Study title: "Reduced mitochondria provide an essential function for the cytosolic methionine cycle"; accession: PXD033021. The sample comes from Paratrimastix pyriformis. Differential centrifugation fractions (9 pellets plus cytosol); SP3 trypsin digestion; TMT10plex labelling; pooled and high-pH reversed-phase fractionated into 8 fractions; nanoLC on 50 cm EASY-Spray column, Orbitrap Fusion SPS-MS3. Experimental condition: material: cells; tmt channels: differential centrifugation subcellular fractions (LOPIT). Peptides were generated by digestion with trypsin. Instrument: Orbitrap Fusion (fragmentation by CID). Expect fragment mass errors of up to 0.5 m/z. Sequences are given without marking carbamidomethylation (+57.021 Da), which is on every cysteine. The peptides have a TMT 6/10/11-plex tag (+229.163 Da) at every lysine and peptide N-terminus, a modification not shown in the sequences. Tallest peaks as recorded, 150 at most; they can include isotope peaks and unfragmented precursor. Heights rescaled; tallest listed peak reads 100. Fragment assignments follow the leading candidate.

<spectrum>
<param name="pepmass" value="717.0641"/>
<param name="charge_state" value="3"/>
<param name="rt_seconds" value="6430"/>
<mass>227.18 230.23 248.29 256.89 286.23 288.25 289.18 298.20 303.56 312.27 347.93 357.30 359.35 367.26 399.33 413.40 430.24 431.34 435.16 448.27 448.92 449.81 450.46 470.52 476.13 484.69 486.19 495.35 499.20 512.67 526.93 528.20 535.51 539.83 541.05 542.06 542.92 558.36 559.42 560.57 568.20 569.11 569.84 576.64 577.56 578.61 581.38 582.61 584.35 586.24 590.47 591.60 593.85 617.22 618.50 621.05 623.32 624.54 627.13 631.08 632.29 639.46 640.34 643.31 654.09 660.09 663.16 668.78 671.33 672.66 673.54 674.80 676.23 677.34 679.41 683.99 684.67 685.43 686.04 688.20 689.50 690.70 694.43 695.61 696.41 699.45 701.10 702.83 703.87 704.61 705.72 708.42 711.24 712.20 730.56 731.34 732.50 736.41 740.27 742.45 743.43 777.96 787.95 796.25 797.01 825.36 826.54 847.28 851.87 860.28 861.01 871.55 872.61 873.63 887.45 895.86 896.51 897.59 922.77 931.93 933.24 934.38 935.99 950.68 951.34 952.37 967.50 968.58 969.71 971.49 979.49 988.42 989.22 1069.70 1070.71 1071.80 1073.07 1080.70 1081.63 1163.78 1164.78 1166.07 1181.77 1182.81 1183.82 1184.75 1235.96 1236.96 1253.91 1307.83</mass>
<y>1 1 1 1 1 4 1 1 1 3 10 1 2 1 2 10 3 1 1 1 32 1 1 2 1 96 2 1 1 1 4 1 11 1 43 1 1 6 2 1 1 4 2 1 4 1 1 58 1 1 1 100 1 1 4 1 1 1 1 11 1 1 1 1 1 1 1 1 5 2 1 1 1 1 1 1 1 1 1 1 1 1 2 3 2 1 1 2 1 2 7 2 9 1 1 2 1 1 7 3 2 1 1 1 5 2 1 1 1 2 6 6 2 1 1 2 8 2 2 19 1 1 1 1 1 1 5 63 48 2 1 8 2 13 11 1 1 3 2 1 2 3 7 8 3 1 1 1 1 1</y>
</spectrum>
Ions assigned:
y(2)	288.25
y(3)	359.35
y(4)	430.24
y(5)	558.36
y(6)	671.33
y(7)	742.45
y(8)	871.55
y(9)	968.58
y(10)	1069.70
y(10)^2	535.51
y(11)	1182.81
b(3)^2	312.27
b(4)^2	347.93
b(5)	825.36
b(5)^2	413.40
b(6)	896.51
b(6)^2	448.92
b(7)	967.50
b(8)	1080.70
b(8)^2	541.05
b(9)	1181.77
b(9)^2	591.60
b(16)^2	931.93
b(17)^2	988.42
y(12)-18^2	618.50
b(9)-18^2	582.61
b(10)-18^2	631.08
y(9)^2 or b(7)^2	484.69
prec-18^3	711.24
y(4) isotope	431.34
y(5) isotope	559.42
y(7) isotope	743.43
b(5) isotope	826.54
y(8) isotope	872.61
b(6) isotope	897.59
y(9) isotope	969.71
b(8) isotope	1081.63
y(11) isotope	1183.82
Sequence: HQQAMAALTPEAIQAALR
Probability correct: 0.99
Organism: Paratrimastix pyriformis
Precursor neutral mass: 2148.170 Da